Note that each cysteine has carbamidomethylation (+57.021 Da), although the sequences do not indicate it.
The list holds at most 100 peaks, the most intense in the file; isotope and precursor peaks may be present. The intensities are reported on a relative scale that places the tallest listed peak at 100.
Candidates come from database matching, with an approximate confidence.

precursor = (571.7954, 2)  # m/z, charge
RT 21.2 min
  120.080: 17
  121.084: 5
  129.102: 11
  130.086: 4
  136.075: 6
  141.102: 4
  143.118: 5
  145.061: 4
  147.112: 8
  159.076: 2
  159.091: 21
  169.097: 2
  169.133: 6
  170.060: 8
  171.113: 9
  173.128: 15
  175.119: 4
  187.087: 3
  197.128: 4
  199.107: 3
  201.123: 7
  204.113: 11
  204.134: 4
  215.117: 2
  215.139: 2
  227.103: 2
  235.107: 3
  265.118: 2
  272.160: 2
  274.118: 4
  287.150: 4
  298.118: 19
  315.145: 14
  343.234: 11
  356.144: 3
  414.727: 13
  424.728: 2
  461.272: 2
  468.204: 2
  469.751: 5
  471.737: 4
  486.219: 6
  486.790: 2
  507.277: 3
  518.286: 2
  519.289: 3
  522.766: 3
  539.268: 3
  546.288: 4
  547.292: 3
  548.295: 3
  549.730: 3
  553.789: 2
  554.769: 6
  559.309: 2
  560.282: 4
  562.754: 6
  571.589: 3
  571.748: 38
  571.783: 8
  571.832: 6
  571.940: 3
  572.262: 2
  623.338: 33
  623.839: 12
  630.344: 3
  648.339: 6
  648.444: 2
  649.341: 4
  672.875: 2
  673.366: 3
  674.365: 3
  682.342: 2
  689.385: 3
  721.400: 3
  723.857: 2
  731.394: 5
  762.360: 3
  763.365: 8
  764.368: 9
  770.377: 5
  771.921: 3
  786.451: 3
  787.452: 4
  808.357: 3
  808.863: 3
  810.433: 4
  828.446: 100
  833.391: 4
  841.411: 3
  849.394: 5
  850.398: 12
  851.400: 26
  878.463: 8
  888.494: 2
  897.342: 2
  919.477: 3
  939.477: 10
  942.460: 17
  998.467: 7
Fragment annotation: 147.11 is y1 +K | 343.23 is y3 +PV | 559.31 is y5 +SE | 630.34 is y6 +A | 731.39 is y7 +T | 828.45 is y8 +P | 414.73 is y8^2+ | 315.15 is b2 +WQ | 129.10 is y1-H2O | 130.09 is y1-NH3 | 810.43 is y8-H2O | 939.48 is y9-NH3 | 469.75 is y9-H2O^2+ | 298.12 is b2-NH3 | 287.15 is a2 | 486.22 is int. PTASE | 159.09 is imm W
Best match: WQPTASEPVK 0.99
PTMs: none
Theoretical neutral mass: 1141.5768 Da
Explained intensity: 34%
Protein match: Cytokine-like nuclear factor N-PAC (GLYR1, Q49A26)
Protein positions: 202-211
Measured neutral mass: 1141.576 Da

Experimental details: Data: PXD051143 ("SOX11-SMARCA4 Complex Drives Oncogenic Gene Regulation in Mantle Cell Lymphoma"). Source organism: Homo sapiens. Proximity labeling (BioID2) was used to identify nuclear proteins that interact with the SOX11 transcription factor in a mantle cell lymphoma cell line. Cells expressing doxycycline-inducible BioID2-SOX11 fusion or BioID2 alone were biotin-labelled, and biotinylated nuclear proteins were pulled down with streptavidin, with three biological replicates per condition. Sample conditions: strain: JVM2; material: nuclear protein extract; genotype: BioID2 only (control); treatment: doxycycline 0.1 ug/mL and biotin 50 uM; time: 24 h; extract: streptavidin pull-down of biotinylated proteins. Protease: trypsin. Precursors were fragmented using HCD; instrument: Orbitrap Fusion Lumos.